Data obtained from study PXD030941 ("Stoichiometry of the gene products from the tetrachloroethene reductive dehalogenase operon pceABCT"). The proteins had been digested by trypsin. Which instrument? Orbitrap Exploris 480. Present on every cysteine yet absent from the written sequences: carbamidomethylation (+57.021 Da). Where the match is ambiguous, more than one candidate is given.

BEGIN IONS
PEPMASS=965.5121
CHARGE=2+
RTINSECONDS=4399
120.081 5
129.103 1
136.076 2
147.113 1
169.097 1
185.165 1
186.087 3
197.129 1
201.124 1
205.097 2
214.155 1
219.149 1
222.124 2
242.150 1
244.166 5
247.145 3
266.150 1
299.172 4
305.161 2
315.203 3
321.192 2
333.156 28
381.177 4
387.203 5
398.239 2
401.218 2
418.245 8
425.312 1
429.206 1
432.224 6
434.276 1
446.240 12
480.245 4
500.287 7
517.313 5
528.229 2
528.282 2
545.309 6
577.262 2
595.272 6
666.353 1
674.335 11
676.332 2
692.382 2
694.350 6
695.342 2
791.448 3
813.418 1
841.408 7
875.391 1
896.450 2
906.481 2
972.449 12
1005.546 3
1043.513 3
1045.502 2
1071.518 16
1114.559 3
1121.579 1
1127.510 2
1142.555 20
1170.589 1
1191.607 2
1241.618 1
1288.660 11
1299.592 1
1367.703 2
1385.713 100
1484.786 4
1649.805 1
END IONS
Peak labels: 120.08 [Imm-F] | 129.10 [y1-H2O] | 147.11 [y1] | 169.10 [internal PA] | 186.09 [internal GQ] | 197.13 [internal VP] | 205.10 [b2] | 214.16 [internal QI-CO] | 219.15 [internal VF-CO] | 242.15 [internal QI] | 244.17 [y2] | 247.15 [internal VF] | 266.15 [internal PPA] | 299.17 [internal GQI] | 305.16 [a3] | 315.20 [y3] | 333.16 [b3] | 381.18 [internal PPAD] | 398.24 [internal GQIV] | 418.25 [a4] | 446.24 [b4] | 480.25 [internal PPADV] | 517.31 [a5] | 528.28 [b5-NH3] | 545.31 [b5] | 595.27 [internal PPADVD] | 692.38 [y6] | 791.45 [y7] | 906.48 [y8] | 1005.55 [y9] | 1191.61 [y11] | 1288.66 [y12] | 1367.70 [b13-H2O] | 1385.71 [b13] | 1484.79 [y14]
Peptide: FGQIVPPADVDVFMVAPK 99%
Modifications: none; Theoretical neutral mass: 1929.0070 Da; Error: +1.4 ppm; Explained intensity: 64%; Bonds covered: 14 of 17; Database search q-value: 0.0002; Precursor neutral mass: 1929.010 Da; Termini: one end was not made by the enzyme